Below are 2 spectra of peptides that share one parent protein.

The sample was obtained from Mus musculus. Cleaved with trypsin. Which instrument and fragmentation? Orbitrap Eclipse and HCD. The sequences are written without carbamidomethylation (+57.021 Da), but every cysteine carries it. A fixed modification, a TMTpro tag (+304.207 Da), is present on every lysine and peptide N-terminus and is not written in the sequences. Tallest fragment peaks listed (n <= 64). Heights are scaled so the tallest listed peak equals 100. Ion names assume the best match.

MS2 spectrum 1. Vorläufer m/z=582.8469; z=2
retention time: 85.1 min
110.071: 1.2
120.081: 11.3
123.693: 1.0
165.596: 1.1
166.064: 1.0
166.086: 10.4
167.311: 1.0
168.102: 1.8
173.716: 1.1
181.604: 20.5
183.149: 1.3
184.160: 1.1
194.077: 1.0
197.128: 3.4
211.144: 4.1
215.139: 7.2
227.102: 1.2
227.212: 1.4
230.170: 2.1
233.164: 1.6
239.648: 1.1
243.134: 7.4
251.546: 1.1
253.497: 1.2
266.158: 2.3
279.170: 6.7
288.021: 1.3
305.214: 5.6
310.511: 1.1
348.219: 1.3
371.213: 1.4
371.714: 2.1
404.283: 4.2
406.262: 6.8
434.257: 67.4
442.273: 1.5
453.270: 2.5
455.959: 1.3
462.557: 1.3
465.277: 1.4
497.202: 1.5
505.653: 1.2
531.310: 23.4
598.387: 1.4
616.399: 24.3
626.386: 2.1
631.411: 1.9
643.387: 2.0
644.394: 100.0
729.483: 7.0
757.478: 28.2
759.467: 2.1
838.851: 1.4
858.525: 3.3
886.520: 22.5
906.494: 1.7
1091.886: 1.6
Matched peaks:
mz,ion
166.086,y(1)
279.170,y(2)
434.257,b(1)
531.310,b(2)
644.394,b(3)
757.478,b(4)
886.520,b(5)
626.386,b(3)-18
406.262,a(1)
616.399,a(3)
729.483,a(4)
858.525,a(5)
183.149,int(PL-28)
211.144,int(PL)
215.139,int(IE-28)
243.134,int(IE)
453.270,int(PLIE)
120.081,Imm-F
305.214,whole tag
Suggested sequence: EPLIELF
P(correct): 0.98

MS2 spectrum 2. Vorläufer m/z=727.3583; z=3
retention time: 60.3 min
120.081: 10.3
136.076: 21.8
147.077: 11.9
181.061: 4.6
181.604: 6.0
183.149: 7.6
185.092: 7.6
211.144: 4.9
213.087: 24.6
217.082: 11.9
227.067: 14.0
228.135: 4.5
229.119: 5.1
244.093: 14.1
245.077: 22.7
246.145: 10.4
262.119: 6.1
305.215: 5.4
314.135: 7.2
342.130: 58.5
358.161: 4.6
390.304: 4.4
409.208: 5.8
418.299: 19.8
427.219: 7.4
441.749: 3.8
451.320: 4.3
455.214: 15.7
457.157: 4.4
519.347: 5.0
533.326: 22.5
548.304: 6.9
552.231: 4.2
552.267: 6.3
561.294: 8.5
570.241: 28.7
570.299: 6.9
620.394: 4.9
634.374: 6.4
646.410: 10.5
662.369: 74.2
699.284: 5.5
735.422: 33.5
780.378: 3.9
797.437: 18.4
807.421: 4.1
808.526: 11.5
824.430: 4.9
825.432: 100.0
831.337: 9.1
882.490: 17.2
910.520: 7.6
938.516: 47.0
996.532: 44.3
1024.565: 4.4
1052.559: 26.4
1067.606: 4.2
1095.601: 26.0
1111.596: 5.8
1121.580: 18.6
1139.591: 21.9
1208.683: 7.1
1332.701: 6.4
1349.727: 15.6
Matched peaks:
mz,ion
831.337,y(7)
418.299,b(1)
533.326,b(2)
662.369,b(3)
825.432,b(4)
938.516,b(5)
1052.559,b(6)
1139.591,b(7)
1349.727,b(9)
244.093,y(2)-18
245.077,y(2)-17
807.421,b(4)-18
1121.580,b(7)-18
1332.701,b(9)-17
390.304,a(1)
634.374,a(3)
797.437,a(4)
910.520,a(5)
1024.565,a(6)
1111.596,a(7)
183.149,int(PL-28)
185.092,int(SP)
211.144,int(PL)
213.087,int(PD)
228.135,int(LN)
229.119,int(ID)
342.130,int(PDE)
358.161,int(DEI)
455.214,int(LPDE)
552.267,int(PLPDE)
570.241,int(PDEID)
699.284,int(PDEIDE)
136.076,Imm-Y
305.215,whole tag
Suggested sequence: LDEYLNSPLPDEIDEN
P(correct): 0.99

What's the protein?
Chloride intracellular channel protein 4 (Clic4, Q9QYB1).

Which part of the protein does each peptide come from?
EPLIELF (16-22), LDEYLNSPLPDEIDEN (151-166).

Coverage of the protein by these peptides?
23 of its 253 residues (9%).